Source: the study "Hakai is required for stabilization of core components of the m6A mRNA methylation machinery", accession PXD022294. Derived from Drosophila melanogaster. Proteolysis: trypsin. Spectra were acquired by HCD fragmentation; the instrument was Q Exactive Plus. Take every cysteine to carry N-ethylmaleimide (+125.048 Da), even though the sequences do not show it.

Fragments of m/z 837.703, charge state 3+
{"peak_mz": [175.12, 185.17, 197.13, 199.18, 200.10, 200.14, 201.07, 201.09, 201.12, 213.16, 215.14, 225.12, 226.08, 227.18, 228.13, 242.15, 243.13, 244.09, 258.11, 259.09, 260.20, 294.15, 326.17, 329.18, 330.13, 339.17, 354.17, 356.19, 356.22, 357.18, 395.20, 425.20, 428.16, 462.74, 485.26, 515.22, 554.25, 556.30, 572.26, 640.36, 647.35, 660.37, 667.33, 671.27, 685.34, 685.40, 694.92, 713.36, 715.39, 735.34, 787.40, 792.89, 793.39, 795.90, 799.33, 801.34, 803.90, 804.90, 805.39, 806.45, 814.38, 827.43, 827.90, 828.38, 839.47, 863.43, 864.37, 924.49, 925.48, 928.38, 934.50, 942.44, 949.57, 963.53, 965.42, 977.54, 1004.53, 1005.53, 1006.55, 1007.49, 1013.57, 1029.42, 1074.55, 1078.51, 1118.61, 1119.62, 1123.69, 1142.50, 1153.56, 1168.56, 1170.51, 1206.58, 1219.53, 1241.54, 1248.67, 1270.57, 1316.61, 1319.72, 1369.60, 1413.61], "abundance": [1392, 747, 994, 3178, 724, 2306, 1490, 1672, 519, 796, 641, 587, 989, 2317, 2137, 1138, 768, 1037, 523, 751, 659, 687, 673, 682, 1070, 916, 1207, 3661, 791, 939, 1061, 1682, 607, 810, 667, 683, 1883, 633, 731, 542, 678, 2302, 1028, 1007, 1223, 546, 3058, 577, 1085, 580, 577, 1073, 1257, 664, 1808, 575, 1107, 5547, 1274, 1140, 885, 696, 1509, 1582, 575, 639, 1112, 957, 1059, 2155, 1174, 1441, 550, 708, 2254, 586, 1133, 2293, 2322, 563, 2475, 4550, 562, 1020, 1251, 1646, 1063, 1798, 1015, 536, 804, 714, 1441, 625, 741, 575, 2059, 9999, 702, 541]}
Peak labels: y2 +M[Oxidation]K 294.15, y3 +T 395.20, y5 +M[Oxidation]E 671.27, y6 +Q 799.33, y7 +E 928.38, y8 +T 1029.42, y8^2+ 515.22, y9 +L 1142.50, y10 +Q 1270.57, b2 +LL 227.18, b3 +E 356.22, b4 +E 485.26, b5 +A 556.30, b6 +E 685.34, b7 +E 814.38, b8 +Q 942.44, b9 +C 1170.51, b10 +A 1241.54, b11 +Q 1369.60, y6-CH4SO 735.34, y8-CH4SO 965.42, y9-CH4SO 1078.51, b6-H2O 667.33, a2 199.18, int(EEA) 330.13, int(QCA) 428.16
Best hit: LLEEAEEQCAQLTEQM[Oxidation]ETM[Oxidation]K
Probability: 0.99
Other contenders: none
Modified residues: oxidation on M16 and oxidation on M19 | Molecular formula: C102H167N25O42S3 | Calculated mass: 2510.0863 Da | Cleavages seen: 16 of 19 | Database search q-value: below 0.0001 | Order not shown by the fragments: M16-E17, M19-K20